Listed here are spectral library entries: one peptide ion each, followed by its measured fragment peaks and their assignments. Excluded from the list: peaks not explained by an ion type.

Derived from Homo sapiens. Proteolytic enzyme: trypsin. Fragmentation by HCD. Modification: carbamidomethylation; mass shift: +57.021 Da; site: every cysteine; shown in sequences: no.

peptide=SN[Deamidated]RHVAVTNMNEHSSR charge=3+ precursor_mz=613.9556
110.071	100	imm H
143.118	71	int VA-CO
171.113	17	int VA
175.119	41	y1
209.140	45	int HV-CO
237.135	38	int HV
349.183	57	y3
479.198	22	b4-NH3
486.242	75	y4
496.225	25	b4
538.232	26	y9²⁺
595.295	20	b5
649.302	22	b6-NH3
666.332	29	b6
729.327	84	y6
765.400	22	b7
860.366	34	y7
974.409	38	y8
1075.459	41	y9
1245.561	35	y11
Confidence: 0.98

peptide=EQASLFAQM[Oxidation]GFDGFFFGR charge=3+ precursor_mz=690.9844
101.072	16	imm Q
102.056	11	a1
120.081	100	imm F
173.129	16	int SL-CO
175.119	18	y1
177.103	9	int GF-CO
200.103	11	int QA
201.123	11	int SL
205.065	7	int M[Oxidation]G
205.097	6	int GF
232.141	15	y2
240.098	44	b2-H2O
258.109	11	b2
311.135	16	b3-H2O
320.124	7	int GFD
379.208	17	y3
398.168	10	b4-H2O
511.251	7	b5-H2O
526.277	22	y4
673.345	8	y5
676.327	7	b6
730.367	63	y6
845.394	40	y7
992.464	9	y8
1049.484	29	y9
1132.526	10	y10-CH4SO
Confidence: 0.99